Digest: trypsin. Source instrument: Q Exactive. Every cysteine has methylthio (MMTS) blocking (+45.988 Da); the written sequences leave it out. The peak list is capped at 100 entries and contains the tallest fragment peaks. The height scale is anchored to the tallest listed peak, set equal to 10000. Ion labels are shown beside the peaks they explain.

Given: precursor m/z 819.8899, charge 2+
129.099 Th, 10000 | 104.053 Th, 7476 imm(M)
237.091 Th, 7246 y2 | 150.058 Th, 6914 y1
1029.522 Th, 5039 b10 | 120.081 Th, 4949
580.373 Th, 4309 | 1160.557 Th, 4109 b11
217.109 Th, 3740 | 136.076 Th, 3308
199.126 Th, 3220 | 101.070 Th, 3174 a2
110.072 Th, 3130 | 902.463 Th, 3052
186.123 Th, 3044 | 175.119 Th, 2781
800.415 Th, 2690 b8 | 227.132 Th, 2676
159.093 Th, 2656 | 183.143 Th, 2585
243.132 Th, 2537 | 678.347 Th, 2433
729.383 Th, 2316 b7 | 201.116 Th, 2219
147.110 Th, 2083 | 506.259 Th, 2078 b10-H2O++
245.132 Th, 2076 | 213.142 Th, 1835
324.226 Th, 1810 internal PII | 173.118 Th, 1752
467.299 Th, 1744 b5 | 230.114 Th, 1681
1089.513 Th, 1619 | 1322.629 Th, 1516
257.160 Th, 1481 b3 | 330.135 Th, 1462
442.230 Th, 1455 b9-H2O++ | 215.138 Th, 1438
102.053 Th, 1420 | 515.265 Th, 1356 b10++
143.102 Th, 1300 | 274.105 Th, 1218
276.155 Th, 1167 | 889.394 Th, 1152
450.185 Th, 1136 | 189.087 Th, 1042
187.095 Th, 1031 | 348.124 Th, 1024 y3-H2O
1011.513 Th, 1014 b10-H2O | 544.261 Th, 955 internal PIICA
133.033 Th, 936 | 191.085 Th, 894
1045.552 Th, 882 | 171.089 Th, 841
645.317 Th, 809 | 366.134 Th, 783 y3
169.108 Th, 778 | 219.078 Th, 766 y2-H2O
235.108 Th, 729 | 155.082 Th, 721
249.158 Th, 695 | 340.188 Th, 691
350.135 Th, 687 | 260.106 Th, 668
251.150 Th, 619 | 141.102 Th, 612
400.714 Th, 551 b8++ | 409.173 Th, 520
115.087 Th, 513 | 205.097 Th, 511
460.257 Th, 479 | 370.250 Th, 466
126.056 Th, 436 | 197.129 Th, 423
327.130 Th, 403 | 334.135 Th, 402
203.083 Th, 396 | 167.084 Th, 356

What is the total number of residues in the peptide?
It contains 15 residues.

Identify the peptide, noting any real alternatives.
AGKPIICATQMLESM 99%

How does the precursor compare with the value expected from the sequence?
+0.2 ppm, based on a calculated m/z of 819.8897.

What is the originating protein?
Pyruvate kinase PKM (PKM, P00548), residues 319 to 333; number of other genes with the same peptide: 1.

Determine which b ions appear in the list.
b3, b5, b7, b8, b10 and b11.